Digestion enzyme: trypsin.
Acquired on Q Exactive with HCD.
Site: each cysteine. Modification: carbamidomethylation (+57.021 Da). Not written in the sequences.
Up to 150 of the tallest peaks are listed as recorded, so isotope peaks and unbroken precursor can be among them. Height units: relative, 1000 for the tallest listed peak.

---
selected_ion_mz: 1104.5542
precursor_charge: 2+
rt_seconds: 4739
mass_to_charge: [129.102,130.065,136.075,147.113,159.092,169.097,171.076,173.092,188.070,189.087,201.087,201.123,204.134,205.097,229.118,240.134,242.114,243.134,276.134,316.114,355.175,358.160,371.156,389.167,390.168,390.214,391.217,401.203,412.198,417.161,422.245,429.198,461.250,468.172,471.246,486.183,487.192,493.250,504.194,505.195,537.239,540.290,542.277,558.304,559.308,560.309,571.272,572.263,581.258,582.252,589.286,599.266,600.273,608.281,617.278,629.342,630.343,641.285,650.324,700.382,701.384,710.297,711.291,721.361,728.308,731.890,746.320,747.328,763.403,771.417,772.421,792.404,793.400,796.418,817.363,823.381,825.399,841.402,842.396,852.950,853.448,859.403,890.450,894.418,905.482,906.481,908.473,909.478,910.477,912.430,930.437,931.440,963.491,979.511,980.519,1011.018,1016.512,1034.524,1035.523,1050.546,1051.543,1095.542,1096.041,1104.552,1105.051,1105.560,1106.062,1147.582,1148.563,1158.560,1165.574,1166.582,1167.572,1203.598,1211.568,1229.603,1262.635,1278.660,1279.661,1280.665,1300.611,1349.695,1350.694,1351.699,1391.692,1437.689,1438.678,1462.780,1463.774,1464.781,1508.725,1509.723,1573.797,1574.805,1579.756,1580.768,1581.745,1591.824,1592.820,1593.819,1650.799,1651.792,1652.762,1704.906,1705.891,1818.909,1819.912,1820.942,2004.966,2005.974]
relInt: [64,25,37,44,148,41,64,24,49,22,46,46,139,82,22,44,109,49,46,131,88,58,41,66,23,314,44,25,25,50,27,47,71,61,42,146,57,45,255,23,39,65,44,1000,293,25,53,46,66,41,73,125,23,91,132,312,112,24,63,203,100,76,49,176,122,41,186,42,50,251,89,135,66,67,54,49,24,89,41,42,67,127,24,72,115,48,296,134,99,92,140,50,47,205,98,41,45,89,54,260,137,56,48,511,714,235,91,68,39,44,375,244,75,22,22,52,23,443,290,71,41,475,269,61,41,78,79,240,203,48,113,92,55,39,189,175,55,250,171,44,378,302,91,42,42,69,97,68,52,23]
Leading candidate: STAEDIELALDAAHAAAPAWGK (prob. 99%)
Mods: none | Chemical formula: C97H150N26O33 | Calculated monoisotopic mass: 2207.0859 Da | Mass error: +3.6 ppm | Explained intensity: 81% | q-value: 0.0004 | Observed mass: 2207.094 Da | Order not fixed by the main ion series: S1-T2, A3-E4
Labelled peaks: y1-H2O (129.102) | y1 (147.113) | imm. W (159.092) | internal-AP (169.097) | b2-H2O (171.076) | internal-TA (173.092) | b2 (189.087) | internal-AE (201.087) | internal-DI-CO (201.123) | y2 (204.134) | internal-DI (229.118) | internal-AAP (240.134) | b3-H2O (242.114) | internal-IE (243.134) | internal-AED (316.114) | internal-PAW (355.175) | internal-EDI (358.160) | b4-H2O (371.156) | b4 (389.167) | b4 M+1 (390.168) | y3 (390.214) | y3 M+1 (391.217) | internal-PAWG (412.198) | internal-TAED (417.161) | internal-AEDI (429.198) | y4 (461.250) | internal-DIEL (471.246) | b5-H2O (486.183) | b5 (504.194) | b5 M+1 (505.195) | y5 (558.304) | y5 M+1 (559.308) | y5 M+2 (560.309) | a6 (589.286) | b6-H2O (599.266) | b6-H2O M+1 (600.273) | b6 (617.278) | y6 (629.342) | y6 M+1 (630.343) | y7 (700.382) | y7 M+1 (701.384) | b7-H2O (728.308) | y15 2+ (731.890) | b7 (746.320) | b7 M+1 (747.328) | y8 (771.417) | y8 M+1 (772.421) | y16 2+ (796.418) | b8-H2O (841.402) | y17 2+ (852.950) | y17 2+ M+1 (853.448) | b8 (859.403) | y9 (908.473) | y9 M+1 (909.478) | y9 M+2 (910.477) | b9-H2O (912.430) | b9 (930.437) | b9 M+1 (931.440) | y10 (979.511) | y10 M+1 (980.519) | y11 (1050.546) | y11 M+1 (1051.543) | prec-H2O 2+ (1095.542) | prec-H2O 2+ M+1 (1096.041) | prec 2+ (1104.552) | prec 2+ M+1 (1105.051) | prec 2+ M+2 (1105.560) | prec 2+ M+3 (1106.062) | b11 (1158.560) | y12 (1165.574) | y12 M+1 (1166.582) | y13 (1278.660) | y13 M+1 (1279.661) | y13 M+2 (1280.665) | y14 (1349.695) | y14 M+1 (1350.694) | y14 M+2 (1351.699) | b14 (1437.689) | y15 (1462.780) | y15 M+1 (1463.774) | y15 M+2 (1464.781) | b15 (1508.725) | b15 M+1 (1509.723) | b16 (1579.756) | b16 M+1 (1580.768) | y16 (1591.824) | y16 M+1 (1592.820) | y16 M+2 (1593.819) | b17 (1650.799) | b17 M+1 (1651.792) | y17 (1704.906) | b20 (2004.966) | b20 M+1 (2005.974)